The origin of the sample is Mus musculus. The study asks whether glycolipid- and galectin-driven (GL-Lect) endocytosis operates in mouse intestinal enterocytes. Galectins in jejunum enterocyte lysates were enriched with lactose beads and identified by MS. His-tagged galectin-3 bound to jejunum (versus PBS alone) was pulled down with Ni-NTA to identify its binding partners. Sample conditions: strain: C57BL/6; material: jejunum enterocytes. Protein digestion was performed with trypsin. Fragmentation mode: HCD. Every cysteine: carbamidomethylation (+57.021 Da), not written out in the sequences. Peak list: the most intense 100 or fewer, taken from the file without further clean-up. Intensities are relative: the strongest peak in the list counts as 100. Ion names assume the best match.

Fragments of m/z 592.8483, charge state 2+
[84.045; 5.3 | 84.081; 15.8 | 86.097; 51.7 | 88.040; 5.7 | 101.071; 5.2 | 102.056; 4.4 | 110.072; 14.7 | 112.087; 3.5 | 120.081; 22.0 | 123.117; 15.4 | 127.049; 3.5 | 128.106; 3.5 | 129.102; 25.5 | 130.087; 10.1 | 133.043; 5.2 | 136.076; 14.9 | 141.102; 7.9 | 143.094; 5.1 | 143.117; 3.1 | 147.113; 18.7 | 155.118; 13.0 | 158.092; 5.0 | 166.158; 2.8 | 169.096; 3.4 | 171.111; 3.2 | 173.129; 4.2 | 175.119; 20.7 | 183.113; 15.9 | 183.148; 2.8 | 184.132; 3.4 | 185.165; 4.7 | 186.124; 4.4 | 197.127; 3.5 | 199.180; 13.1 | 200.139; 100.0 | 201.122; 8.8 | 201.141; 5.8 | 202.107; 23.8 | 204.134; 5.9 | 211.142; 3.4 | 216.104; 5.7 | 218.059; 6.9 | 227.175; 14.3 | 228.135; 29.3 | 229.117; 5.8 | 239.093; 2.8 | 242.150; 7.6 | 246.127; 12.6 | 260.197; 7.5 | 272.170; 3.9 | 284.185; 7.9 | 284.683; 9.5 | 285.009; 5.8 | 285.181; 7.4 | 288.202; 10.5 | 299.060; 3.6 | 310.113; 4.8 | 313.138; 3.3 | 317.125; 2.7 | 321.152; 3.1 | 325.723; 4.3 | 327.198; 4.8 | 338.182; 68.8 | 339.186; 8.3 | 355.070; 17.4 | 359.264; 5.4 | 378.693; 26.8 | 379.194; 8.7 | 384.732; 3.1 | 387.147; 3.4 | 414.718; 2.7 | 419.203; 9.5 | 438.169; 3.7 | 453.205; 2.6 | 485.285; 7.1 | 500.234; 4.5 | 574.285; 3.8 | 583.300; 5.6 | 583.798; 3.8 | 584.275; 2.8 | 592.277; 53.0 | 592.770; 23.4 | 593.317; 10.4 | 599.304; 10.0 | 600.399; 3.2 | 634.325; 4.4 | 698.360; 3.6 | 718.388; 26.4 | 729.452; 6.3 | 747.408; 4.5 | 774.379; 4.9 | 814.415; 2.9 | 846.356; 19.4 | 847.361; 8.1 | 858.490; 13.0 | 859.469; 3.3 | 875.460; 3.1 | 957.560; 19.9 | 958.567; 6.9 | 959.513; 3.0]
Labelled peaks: 147.113 y1 +K, 260.197 y2 +L, 359.264 y3 +V, 600.399 y5 +QL, 729.452 y6 +E, 858.490 y7 +E, 957.560 y8 +V, 228.135 b2 +NI, 327.198 b3 +V, 129.102 y1-H2O, 130.087 y1-NH3, 200.139 a2, 500.234 internal EEQL, 84.045 imm. E-H2O, 84.081 imm. K-NH3, 86.097 imm. L/I, 101.071 imm. Q, 102.056 imm. E, 201.141 a2 iso1, 958.567 y8 iso1
Top candidate: NIVEEQLVLK (99%)
Formula: C53H93N13O17
Share of listed intensity explained: 32%
Cleavages seen: 7 of 9
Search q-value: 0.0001
Source protein: Complex I assembly factor ACAD9, mitochondrial (Acad9, Q8JZN5)
Protein positions: 526-535
Residues whose order the peaks leave open: N1-I2, Q6-L7